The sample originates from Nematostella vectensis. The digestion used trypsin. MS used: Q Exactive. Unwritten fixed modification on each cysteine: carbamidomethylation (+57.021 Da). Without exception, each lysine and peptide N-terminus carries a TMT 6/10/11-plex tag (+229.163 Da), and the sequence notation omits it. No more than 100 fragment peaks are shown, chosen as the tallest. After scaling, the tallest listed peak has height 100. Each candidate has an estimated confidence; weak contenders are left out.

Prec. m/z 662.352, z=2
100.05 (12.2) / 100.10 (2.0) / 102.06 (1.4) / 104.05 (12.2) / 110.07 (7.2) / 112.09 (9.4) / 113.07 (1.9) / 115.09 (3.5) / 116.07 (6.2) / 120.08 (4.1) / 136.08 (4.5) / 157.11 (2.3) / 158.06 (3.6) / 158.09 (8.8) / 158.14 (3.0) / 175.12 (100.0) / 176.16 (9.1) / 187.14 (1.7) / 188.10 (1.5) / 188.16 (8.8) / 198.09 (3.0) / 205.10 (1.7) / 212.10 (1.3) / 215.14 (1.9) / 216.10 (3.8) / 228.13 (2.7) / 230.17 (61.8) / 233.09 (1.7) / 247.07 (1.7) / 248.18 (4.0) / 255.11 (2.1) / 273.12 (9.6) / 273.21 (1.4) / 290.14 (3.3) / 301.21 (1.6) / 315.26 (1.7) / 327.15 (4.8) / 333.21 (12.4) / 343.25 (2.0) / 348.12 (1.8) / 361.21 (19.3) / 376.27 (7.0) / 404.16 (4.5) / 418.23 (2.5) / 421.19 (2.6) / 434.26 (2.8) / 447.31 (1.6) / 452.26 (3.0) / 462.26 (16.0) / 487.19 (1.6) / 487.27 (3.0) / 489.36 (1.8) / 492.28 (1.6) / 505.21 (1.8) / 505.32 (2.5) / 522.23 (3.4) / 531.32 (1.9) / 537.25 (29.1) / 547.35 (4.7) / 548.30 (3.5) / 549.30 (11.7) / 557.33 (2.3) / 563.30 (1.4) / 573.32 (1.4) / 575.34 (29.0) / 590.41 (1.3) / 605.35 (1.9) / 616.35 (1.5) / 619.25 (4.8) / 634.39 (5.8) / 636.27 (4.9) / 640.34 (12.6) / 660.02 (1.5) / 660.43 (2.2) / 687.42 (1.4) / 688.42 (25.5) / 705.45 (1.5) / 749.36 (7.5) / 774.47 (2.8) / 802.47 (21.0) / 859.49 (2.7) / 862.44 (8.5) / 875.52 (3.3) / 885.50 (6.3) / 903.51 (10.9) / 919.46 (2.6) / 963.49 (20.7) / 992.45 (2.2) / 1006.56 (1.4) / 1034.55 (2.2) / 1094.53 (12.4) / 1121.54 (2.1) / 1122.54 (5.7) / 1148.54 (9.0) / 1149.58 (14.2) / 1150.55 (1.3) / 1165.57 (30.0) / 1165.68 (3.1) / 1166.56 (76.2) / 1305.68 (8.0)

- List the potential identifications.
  {"MTLLNTMDR": 0.99}

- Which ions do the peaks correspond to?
  * 175.12 = y1
* 290.14 = y2
* 421.19 = y3
* 522.23 = y4
* 636.27 = y5
* 749.36 = y6
* 862.44 = y7
* 963.49 = y8
* 361.21 = b1
* 462.26 = b2
* 575.34 = b3
* 688.42 = b4
* 802.47 = b5
* 903.51 = b6
* 1034.55 = b7
* 1149.58 = b8
* 157.11 = y1-H2O
* 158.09 = y1-NH3
* 273.12 = y2-NH3
* 404.16 = y3-NH3
* 505.21 = y4-NH3
* 619.25 = y5-NH3
* 557.33 = b3-H2O
* 885.50 = b6-H2O
* 333.21 = a1
* 434.26 = a2
* 547.35 = a3
* 660.43 = a4
* 774.47 = a5
* 875.52 = a6
* 1006.56 = a7
* 187.14 = internal TL-CO
* 188.10 = internal NT-CO
* 198.09 = internal NT-H2O
* 205.10 = internal TM-CO
* 215.14 = internal TL
* 216.10 = internal NT
* 228.13 = internal LN
* 233.09 = internal TM
* 247.07 = internal MD
* 348.12 = internal TMD
* 104.05 = imm. M
* 112.09 = imm. R-NH3
* 230.17 = cleaved tag

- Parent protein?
  2-oxoisovalerate dehydrogenase subunit alpha (NEMVEDRAFT_v1g183894, A7RZV6), residues 107 to 115.